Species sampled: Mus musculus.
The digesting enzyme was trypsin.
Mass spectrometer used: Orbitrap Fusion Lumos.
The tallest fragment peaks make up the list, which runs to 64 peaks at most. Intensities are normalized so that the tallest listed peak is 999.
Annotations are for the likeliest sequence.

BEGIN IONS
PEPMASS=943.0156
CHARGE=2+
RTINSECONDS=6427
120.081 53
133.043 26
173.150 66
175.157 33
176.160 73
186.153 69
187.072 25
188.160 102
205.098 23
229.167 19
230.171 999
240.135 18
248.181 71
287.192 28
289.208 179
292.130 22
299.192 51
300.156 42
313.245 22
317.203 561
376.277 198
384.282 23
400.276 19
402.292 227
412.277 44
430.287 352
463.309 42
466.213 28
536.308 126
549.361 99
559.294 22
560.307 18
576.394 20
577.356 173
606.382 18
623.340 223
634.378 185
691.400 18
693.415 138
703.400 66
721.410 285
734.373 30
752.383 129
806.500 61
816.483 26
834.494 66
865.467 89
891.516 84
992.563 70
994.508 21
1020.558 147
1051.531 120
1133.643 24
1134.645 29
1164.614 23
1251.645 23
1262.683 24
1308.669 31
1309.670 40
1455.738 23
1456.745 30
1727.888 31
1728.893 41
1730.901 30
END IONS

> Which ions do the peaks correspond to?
{"y1": 376.28, "y2": 536.31, "y3": 623.34, "y4": 752.38, "y5": 865.47, "y6": 994.51, "y7": 1051.53, "y8": 1164.61, "y9": 1251.65, "y10": 1308.67, "y11": 1455.74, "b1": 317.20, "b2": 430.29, "b3": 577.36, "b4": 634.38, "b5": 721.41, "b6": 834.49, "b7": 891.52, "b8": 1020.56, "b9": 1133.64, "b10": 1262.68, "y4-18": 734.37, "b2-18": 412.28, "b5-18": 703.40, "b6-18": 816.48, "a1": 289.21, "a2": 402.29, "a3": 549.36, "a4": 606.38, "a5": 693.42, "a6": 806.50, "a8": 992.56, "int. GE": 187.07, "int. FG": 205.10, "int. FGS": 292.13, "int. IGE": 300.16, "F immonium": 120.08, "C(cam) immonium": 133.04, "cleaved tag": 230.17, "b9 isotope": 1134.65, "y10 isotope": 1309.67, "y11 isotope": 1456.75}

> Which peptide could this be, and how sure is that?
[+229.1629]-SLFGSIGEIESC[+57.0215]K[+229.1629]
P(correct): 99%

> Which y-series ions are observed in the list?
y1, y2, y3, y4, y5, y6, y7, y8, y9, y10 and y11.

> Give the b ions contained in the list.
b1, b2, b3, b4, b5, b6, b7, b8, b9 and b10.

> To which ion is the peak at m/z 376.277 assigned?
m/z 376.277 = y1; the last residue (K), charge 1+.

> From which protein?
ELAV-like protein 4 (Elavl4, Q61701), residues 69 to 81; it is shared, with other genes numbering 1.